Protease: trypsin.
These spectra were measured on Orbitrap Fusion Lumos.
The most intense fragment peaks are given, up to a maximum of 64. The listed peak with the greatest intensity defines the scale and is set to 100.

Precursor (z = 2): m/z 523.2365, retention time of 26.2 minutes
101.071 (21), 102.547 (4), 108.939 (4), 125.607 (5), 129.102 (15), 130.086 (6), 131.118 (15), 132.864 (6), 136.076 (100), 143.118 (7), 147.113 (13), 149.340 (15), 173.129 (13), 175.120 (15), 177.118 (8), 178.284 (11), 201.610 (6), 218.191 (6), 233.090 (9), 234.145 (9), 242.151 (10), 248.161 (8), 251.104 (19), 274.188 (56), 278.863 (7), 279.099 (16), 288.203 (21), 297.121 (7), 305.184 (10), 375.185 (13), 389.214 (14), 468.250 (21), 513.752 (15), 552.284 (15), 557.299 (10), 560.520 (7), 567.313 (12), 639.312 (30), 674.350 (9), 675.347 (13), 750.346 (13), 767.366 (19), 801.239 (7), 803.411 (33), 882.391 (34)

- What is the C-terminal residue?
  Arginine [R].

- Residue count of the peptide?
  8 residues.

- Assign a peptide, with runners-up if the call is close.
  - YDQSYDVR [0.99]

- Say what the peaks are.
  175.120 y1; 274.188 y2; 389.214 y3; 552.284 y4; 639.312 y5; 767.366 y6; 882.391 y7; 279.099 b2; 750.346 y6-NH3; 375.185 y6-H2O++; 251.104 a2; 101.071 immonium Q; 136.076 immonium Y

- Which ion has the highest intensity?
  The peak at m/z 136.076 belongs to immonium Y, i.e. the immonium ion of tyrosine.

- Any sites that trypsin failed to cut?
  Zero.